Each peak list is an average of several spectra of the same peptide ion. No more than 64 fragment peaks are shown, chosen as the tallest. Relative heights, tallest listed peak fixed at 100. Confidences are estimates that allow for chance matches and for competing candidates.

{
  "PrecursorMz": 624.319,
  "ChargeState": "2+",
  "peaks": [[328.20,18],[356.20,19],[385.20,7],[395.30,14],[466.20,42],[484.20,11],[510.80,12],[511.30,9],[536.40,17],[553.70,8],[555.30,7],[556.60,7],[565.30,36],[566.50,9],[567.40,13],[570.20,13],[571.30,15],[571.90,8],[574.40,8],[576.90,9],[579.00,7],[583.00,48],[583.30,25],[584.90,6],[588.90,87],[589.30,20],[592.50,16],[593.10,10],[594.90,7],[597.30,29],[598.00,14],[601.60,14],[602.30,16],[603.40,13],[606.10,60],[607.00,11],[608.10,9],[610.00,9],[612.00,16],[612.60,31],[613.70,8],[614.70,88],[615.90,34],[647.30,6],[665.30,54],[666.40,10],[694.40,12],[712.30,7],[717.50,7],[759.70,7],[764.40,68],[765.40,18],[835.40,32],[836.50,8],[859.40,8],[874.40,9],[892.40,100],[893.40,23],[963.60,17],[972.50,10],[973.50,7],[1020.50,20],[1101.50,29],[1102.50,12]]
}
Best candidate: GGLGAGAVEM(ox)IEK
Est. probability: 0.99
Modified residues: oxidation on M10
Molecular formula: C52H90N14O19S
Calculated mass: 1246.6227 Da
Backbone bonds with an ion: 11 of 12
Organism: Schizosaccharomyces pombe
Residues the ladder does not order: none
Assignments: y4 = 536.40; y5 = 665.30; y6 = 764.40; y7 = 835.40; y8 = 892.40; y9 = 963.60; y10 = 1020.50; y10²⁺ = 510.80; y11²⁺ = 567.40; b5 = 356.20; b7 = 484.20; b8 = 583.30; b9 = 712.30; b10 = 859.40; b11 = 972.50; b12 = 1101.50; y5-H2O = 647.30; y8-H2O = 874.40; b7-H2O = 466.20; b8-H2O = 565.30; b9-H2O = 694.40; a5 = 328.20; a6 = 385.20; a8 = 555.30; y5 13C = 666.40; y6 13C = 765.40; y7 13C = 836.50; y8 13C = 893.40; b11 13C = 973.50; b12 13C = 1102.50

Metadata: The material is from Schizosaccharomyces pombe. Dissociation method: CID. Fragment m/z values are accurate only to about 0.5.